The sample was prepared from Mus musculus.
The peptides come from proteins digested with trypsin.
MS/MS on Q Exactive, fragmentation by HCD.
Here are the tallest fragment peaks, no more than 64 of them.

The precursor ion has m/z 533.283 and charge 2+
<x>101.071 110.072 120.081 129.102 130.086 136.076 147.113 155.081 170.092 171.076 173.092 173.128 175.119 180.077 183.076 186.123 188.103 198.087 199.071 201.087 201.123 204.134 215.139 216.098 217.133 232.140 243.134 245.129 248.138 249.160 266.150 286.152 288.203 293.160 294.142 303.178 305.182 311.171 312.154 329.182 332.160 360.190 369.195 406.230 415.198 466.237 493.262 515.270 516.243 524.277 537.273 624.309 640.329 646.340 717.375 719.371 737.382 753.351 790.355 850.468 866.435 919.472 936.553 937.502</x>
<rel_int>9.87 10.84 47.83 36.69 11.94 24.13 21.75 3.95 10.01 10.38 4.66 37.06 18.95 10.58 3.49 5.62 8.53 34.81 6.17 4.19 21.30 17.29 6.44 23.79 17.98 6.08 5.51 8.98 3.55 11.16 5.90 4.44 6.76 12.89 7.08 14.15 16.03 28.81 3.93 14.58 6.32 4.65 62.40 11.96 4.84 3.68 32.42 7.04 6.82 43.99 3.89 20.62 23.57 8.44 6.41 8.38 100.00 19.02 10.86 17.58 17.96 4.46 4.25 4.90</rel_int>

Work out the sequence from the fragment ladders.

Given a precursor m/z of 533.283 and a charge of 2+, the neutral mass equals 1064.551 Da.

Start at 19.018 (water plus a proton) and follow the y series from the C-terminus:
y1 147.113: +128.095 = K
y2 204.134: +57.021 = G
y3 305.182: +101.048 = T
y4 406.230: +101.048 = T
y5 493.262: +87.032 = S
y6 640.329: +147.067 = F
y7 737.382: +97.053 = P
y8 850.468: +113.086 = L/I
y9 937.502: +87.034 = S
The last y ion falls 128.06 short of MH+, which corresponds to Q

b series from the N-terminal end, starting value H+ (1.007):
b2 216.098: +215.091 = a gap that could be N + T, or Q + S
b3 329.182: +113.084 = L/I

With a calculated mass of 1064.550 Da, QSLPFSTTGK is the matched peptide. The ladders do not distinguish L from I.

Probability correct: 99%
Assigned peaks: a1 101.071, imm(F) 120.081, y1-H2O 129.102, y1-NH3 130.086, y1 147.113, SL-CO internal 173.128, y2-H2O 186.123, a2 188.103, b2-H2O 198.087, b2-NH3 199.071, SL internal 201.123, y2 204.134, b2 216.098, PF-CO internal 217.133, PF internal 245.129, y3 305.182, b3-H2O 311.171, b3-NH3 312.154, b3 329.182, PFS internal 332.160, y7-H2O²⁺ 360.190, y7²⁺ 369.195, y4 406.230, y5 493.262, precursor-H2O²⁺ 524.277, y6 640.329, y7-H2O 719.371, y7 737.382, y8 850.468, y9 937.502